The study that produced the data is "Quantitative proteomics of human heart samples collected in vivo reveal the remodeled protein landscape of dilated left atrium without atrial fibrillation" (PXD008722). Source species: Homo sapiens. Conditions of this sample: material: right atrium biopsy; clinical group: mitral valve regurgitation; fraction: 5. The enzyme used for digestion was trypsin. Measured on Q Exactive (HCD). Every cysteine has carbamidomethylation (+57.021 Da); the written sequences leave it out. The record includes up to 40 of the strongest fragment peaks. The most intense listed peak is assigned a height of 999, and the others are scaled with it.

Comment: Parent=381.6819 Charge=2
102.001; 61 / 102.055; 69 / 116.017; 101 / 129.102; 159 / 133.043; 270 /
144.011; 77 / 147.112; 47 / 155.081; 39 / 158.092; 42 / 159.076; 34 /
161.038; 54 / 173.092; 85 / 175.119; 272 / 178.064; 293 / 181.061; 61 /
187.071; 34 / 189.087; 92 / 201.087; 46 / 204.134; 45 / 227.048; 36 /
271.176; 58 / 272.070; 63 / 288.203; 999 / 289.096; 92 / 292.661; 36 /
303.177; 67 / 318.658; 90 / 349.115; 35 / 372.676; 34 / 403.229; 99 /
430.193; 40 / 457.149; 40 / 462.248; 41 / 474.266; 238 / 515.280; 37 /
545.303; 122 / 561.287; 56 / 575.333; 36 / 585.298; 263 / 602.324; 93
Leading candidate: GACGELR (more likely than not, 70%)
Measured neutral mass: 761.349 Da
Ions assigned:
102.001; 61 ? / 102.055; 69 imm E / 116.017; 101 ? / 129.102; 159 ? / 133.043; 270 imm C(cam) /
144.011; 77 ? / 147.112; 47 ? / 155.081; 39 ? / 158.092; 42 y1-NH3 / 159.076; 34 ? /
161.038; 54 ? / 173.092; 85 ? / 175.119; 272 y1 / 178.064; 293 ? / 181.061; 61 ? /
187.071; 34 ? / 189.087; 92 ? / 201.087; 46 ? / 204.134; 45 ? / 227.048; 36 ? /
271.176; 58 y2-NH3 / 272.070; 63 ? / 288.203; 999 y2 / 289.096; 92 b3 / 292.661; 36 ? /
303.177; 67 ? / 318.658; 90 ? / 349.115; 35 ? / 372.676; 34 prec-H2O^2 / 403.229; 99 ? /
430.193; 40 ? / 457.149; 40 b5-H2O / 462.248; 41 ? / 474.266; 238 y4 / 515.280; 37 ? /
545.303; 122 ? / 561.287; 56 ? / 575.333; 36 ? / 585.298; 263 ? / 602.324; 93 ?